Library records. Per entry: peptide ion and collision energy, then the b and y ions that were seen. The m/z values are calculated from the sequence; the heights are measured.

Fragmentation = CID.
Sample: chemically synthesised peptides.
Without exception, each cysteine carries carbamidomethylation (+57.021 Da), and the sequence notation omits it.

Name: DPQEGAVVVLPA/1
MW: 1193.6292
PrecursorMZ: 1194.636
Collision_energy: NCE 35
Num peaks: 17
341.146 1 b3
399.260 1 y4
470.188 1 b4
498.329 1 y5
527.210 1 b5
597.397 1 y6
598.247 1 b6
668.434 1 y7
697.315 3 b7
725.456 1 y8
796.384 7 b8
854.498 1 y9
895.452 24 b9
982.557 1 y10
1008.536 100 b10
1079.609 1 y11
1105.589 5 b11

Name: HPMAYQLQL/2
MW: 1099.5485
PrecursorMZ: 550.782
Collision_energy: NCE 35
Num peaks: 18
219.102 1 b4²⁺
235.119 1 b2
260.160 8 y2
364.663 7 b6²⁺
366.159 1 b3
373.245 5 y3
421.205 57 b7²⁺
437.197 2 b4
485.234 100 b8²⁺
501.303 2 y4
600.260 5 b5
664.366 2 y5
728.318 33 b6
735.404 1 y6
841.403 21 b7
866.444 1 y7
963.497 1 y8
969.461 6 b8

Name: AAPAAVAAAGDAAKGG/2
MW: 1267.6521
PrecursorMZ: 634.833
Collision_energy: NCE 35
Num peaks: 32
240.134 5 b3
261.156 20 y3
311.171 5 b4
332.193 12 y4
359.180 1 y9²⁺
382.208 16 b5
403.230 5 y5
444.233 8 y11²⁺
481.277 80 b6
515.270 8 y13²⁺
518.257 25 y6
552.314 49 b7
563.796 96 y14²⁺
568.807 64 b14²⁺
575.278 60 y7
597.317 92 b15²⁺
599.315 10 y15²⁺
623.351 56 b8
646.315 29 y8
694.388 75 b9
717.353 27 y9
751.410 25 b10
788.390 31 y10
866.437 10 b11
887.458 15 y11
937.474 29 b12
958.495 7 y12
1008.511 100 b13
1029.532 2 y13
1126.585 3 y14
1136.606 11 b14
1197.622 1 y15

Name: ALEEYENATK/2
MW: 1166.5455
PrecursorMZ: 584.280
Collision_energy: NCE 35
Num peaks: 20
185.128 19 b2
248.160 10 y2
314.171 12 b3
319.198 8 y3
363.177 6 y6²⁺
427.698 1 y7²⁺
433.241 25 y4
443.214 19 b4
492.219 28 y8²⁺
548.761 13 y9²⁺
562.283 37 y5
606.277 12 b5
725.346 60 y6
735.320 12 b6
849.362 4 b7
854.389 66 y7
920.400 9 b8
983.432 100 y8
1021.447 9 b9
1096.516 1 y9

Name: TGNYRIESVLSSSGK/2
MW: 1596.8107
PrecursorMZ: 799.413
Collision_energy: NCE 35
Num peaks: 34
273.119 3 b3
291.166 16 y3
339.195 3 y7²⁺
378.198 23 y4
436.183 3 b4
447.232 6 y9²⁺
461.225 1 b8²⁺
465.230 45 y5
510.759 4 b9²⁺
567.301 3 b10²⁺
578.314 43 y6
581.825 2 y11²⁺
592.284 25 b5
654.333 4 b12²⁺
663.357 7 y12²⁺
677.383 18 y7
705.368 10 b6
720.378 12 y13²⁺
726.360 4 b14²⁺
748.889 9 y14²⁺
764.415 71 y8
834.410 50 b7
893.457 34 y9
921.442 18 b8
1006.542 22 y10
1020.511 74 b9
1133.595 100 b10
1162.643 3 y11
1220.627 44 b11
1307.659 23 b12
1325.706 2 y12
1394.691 34 b13
1439.749 1 y13
1451.713 27 b14

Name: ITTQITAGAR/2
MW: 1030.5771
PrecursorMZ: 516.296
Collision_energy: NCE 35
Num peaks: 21
175.119 6 y1
215.139 24 b2
238.135 1 y5²⁺
246.156 5 y2
303.178 28 y3
316.187 1 b3
358.706 3 y7²⁺
374.215 31 y4
409.230 94 y8²⁺
444.245 21 b4
459.754 13 y9²⁺
475.262 100 y5
557.329 37 b5
588.346 75 y6
658.377 11 b6
716.405 33 y7
729.414 13 b7
786.436 5 b8
817.453 93 y8
857.473 9 b9
918.500 12 y9

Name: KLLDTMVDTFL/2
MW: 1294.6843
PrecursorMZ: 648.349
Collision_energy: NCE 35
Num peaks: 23
242.186 1 b2
279.170 36 y2
286.176 1 b5²⁺
351.696 1 b6²⁺
355.270 6 b3
380.218 7 y3
401.231 1 b7²⁺
470.297 12 b4
495.245 25 y4
509.268 27 b9²⁺
571.345 14 b5
582.802 100 b10²⁺
594.313 18 y5
702.385 23 b6
725.354 10 y6
801.454 70 b7
826.401 6 y7
916.481 20 b8
941.428 6 y8
1017.529 73 b9
1054.513 3 y9
1164.597 27 b10
1167.597 1 y10